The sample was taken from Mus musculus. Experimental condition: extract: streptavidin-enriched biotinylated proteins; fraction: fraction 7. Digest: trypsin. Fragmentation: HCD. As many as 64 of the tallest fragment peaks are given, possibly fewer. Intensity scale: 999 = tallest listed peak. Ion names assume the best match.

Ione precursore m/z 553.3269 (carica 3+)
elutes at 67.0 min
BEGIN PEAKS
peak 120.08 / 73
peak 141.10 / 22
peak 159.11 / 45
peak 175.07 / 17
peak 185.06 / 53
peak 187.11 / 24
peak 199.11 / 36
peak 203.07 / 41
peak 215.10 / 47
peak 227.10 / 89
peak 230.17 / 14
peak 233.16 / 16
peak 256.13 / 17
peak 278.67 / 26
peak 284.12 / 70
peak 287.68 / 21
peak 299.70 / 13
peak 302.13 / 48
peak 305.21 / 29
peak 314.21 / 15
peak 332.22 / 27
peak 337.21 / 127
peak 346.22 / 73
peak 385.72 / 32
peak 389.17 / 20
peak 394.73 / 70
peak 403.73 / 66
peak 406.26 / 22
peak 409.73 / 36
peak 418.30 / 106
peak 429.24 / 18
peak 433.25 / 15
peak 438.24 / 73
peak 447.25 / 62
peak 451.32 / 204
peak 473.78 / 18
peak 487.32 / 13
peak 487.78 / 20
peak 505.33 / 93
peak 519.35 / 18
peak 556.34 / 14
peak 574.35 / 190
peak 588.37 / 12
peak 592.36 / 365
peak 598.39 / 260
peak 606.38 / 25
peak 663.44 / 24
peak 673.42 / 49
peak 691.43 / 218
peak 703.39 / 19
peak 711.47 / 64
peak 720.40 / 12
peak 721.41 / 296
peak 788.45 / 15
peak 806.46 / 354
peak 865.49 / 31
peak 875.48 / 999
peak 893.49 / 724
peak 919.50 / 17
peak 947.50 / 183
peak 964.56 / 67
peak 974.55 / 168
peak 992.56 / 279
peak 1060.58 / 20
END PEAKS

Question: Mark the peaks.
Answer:
  451.32 y1+ +K[TMTpro]
  598.39 y2+ +F
  299.70 y2++
  711.47 y3+ +L
  406.26 b1+ +[TMTpro]-T
  519.35 b2+ +L
  606.38 b3+ +S
  721.41 b4+ +D
  947.50 b6+ +PE
  1060.58 b7+ +L
  588.37 b3-H2O+
  703.39 b4-H2O+
  919.50 a6+
  120.08 Imm-F
  305.21 intact tag

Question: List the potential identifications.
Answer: [TMTpro]-TLSDPELFK[TMTpro]
Chance of being right: 99%
Lower-ranked matches: none

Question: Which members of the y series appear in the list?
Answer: y1, y2 and y3.

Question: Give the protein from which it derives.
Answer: Aspartate aminotransferase, cytoplasmic (Got1, P05201), residues 310 to 318.

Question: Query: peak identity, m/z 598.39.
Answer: At m/z 598.39: y2+, corresponding to the last 2 residues (FK), charge 1+.